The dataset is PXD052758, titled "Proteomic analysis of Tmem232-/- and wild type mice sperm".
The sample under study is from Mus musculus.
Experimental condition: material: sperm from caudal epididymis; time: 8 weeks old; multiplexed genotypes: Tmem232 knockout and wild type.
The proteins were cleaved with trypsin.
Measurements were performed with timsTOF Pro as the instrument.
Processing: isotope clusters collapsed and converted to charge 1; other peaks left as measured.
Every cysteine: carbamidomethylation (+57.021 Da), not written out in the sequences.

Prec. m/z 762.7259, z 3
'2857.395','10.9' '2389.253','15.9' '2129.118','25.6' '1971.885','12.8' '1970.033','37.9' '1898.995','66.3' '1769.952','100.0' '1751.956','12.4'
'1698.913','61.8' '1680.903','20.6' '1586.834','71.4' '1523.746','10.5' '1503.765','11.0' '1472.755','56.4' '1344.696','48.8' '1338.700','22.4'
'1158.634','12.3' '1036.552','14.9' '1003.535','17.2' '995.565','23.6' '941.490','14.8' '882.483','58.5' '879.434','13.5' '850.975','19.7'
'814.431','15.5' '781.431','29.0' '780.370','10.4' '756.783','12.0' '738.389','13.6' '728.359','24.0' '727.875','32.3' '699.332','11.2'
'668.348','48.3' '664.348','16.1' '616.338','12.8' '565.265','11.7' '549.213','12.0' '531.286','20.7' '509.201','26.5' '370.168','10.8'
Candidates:
  GTGTAEALLQN[Deamidated]AYLTIHNELR (probable)
PTMs: deamidation on N11
Calculated monoisotopic mass: 2285.1652 Da
Precursor mass error: -4.1 ppm
Cleavages seen: 12 of 20
Protein: A-kinase anchor protein 3 (Akap3, O88987)
Position in protein: 733-753
Species: Mus musculus
Neutral mass: 2285.156 Da
Order taken from the database: G1-T4, N11-A12, N18-R21
Annotated peaks: 370.168 is b5-H2O, 531.286 is y4, 668.348 is y5, 727.875 is y12-H2O++, 728.359 is y12-NH3++, 781.431 is y6, 814.431 is b9, 882.483 is y7, 941.490 is y16-NH3++, 995.565 is y8, 1158.634 is y9, 1344.696 is y11, 1472.755 is y12, 1680.903 is y14-H2O, 1698.913 is y14, 1751.956 is y15-H2O, 1769.952 is y15, 1898.995 is y16, 1970.033 is y17